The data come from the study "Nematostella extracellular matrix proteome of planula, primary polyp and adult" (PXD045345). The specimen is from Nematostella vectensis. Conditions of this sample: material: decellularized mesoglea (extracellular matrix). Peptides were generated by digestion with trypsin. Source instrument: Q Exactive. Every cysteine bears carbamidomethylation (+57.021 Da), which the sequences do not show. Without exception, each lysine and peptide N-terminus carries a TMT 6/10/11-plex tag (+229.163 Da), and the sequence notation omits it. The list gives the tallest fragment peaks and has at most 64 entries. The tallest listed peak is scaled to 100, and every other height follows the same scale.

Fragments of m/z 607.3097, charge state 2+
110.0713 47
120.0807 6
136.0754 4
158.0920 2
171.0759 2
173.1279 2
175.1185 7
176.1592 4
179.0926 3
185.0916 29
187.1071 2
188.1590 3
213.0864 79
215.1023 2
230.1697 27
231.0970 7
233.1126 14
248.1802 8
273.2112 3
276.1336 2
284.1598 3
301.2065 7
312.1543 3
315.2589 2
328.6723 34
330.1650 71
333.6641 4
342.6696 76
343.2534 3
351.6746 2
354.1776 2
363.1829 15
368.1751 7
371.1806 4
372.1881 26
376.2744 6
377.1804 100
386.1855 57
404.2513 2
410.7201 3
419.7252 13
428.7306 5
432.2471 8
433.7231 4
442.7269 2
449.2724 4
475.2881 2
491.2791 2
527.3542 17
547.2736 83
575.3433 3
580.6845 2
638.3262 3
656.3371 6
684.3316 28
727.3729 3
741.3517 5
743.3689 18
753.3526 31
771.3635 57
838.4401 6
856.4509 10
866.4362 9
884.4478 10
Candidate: AMDHSIPDV (high)
Modifications: only the fixed ones
Formula: C49[13C]4H85N12[15N]O17S
Mass error: +3.0 ppm
Share of listed intensity explained: 78%
Protein match: PDZ domain-containing protein (NEMVEDRAFT_v1g101975, A7S2D9)
Position in protein: 252-260
Precursor neutral mass: 1212.605 Da
Stretches of unproven order: D8-V9
Interpreted peaks:
110.0713 47 H immonium
120.0807 6 unknown
136.0754 4 unknown
158.0920 2 unknown
171.0759 2 unknown
173.1279 2 unknown
175.1185 7 unknown
176.1592 4 unknown
179.0926 3 unknown
185.0916 29 PD-CO internal
187.1071 2 unknown
188.1590 3 unknown
213.0864 79 PD internal
215.1023 2 y2-H2O
230.1697 27 cleaved tag
231.0970 7 unknown
233.1126 14 y2
248.1802 8 unknown
273.2112 3 a1
276.1336 2 unknown
284.1598 3 unknown
301.2065 7 b1
312.1543 3 y3-H2O
315.2589 2 unknown
328.6723 34 unknown
330.1650 71 y3
333.6641 4 b4-H2O(2+)
342.6696 76 b4(2+)
343.2534 3 unknown
351.6746 2 unknown
354.1776 2 unknown
363.1829 15 unknown
368.1751 7 unknown
371.1806 4 unknown
372.1881 26 unknown
376.2744 6 unknown
377.1804 100 b5-H2O(2+)
386.1855 57 b5(2+)
404.2513 2 a2
410.7201 3 unknown
419.7252 13 unknown
428.7306 5 unknown
432.2471 8 b2
433.7231 4 b6-H2O(2+)
442.7269 2 b6(2+)
449.2724 4 unknown
475.2881 2 unknown
491.2791 2 unknown
527.3542 17 unknown
547.2736 83 b3
575.3433 3 unknown
580.6845 2 unknown
638.3262 3 unknown
656.3371 6 a4
684.3316 28 b4
727.3729 3 unknown
741.3517 5 unknown
743.3689 18 a5
753.3526 31 b5-H2O
771.3635 57 b5
838.4401 6 unknown
856.4509 10 a6
866.4362 9 b6-H2O
884.4478 10 b6